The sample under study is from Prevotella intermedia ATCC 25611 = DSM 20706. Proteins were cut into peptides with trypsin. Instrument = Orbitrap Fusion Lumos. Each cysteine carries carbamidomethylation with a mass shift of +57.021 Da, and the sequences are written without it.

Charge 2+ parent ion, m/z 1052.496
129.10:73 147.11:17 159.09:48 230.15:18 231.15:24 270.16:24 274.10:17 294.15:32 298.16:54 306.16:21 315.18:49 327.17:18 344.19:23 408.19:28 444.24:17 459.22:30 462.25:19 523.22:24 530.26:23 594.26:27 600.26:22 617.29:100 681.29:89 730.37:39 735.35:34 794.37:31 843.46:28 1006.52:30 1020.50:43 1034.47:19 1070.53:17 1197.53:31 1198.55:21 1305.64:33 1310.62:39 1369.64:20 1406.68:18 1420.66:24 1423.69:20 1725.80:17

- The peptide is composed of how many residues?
  Length: 19 residues.

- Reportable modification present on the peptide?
  Yes, this peptide carries deamidation on N6 and oxidation on M18.

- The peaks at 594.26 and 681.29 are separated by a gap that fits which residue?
  A difference of 87.03 is observed; it matches serine (S), residue mass 87.03.

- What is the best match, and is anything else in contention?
  KWFGTN(+0.98)GNGAYLISADNM(+15.99)K - 0.95

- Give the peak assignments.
  y6-64 = 617.29 | y6 = 681.29 | y1-18 = 129.10 | b2-17 = 298.16 | b2 = 315.18 | imm(W) = 159.09 | precursor-64^2 = 1020.50 | b12 = 1310.62 | y7-64 = 730.37 | b6 = 735.35 | y13-64 = 1305.64 | y2 = 294.15 | b11 = 1197.53 | y7 = 794.37 | y4-64 = 459.22 | y9-64 = 1006.52 | y8-64 = 843.46 | y3 = 408.19 | y5 = 594.26 | y14-64 = 1420.66 | y4 = 523.22 | y5-64 = 530.26 | y3-64 = 344.19 | y13 = 1369.64 | b13 = 1423.69 | b3 = 462.25 | b10 = 1034.47 | y2-64 = 230.15 | b13-17 = 1406.68 | y9 = 1070.53 | int GTN(+0.98) = 274.10 | b3-18 = 444.24 | y1 = 147.11

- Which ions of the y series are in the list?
  y1, y2, y3, y4, y5, y6, y7, y9 and y13.

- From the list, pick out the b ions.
  b2, b3, b6, b10, b11, b12 and b13.

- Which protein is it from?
  Por secretion system protein (CTM58_08000, A0A2M8TVR2), residues 517 to 535 (other genes whose proteins hold it: 12).

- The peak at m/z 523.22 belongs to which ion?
  That peak, m/z 523.22, is y4: the last 4 residues (DNMK), charge 1+.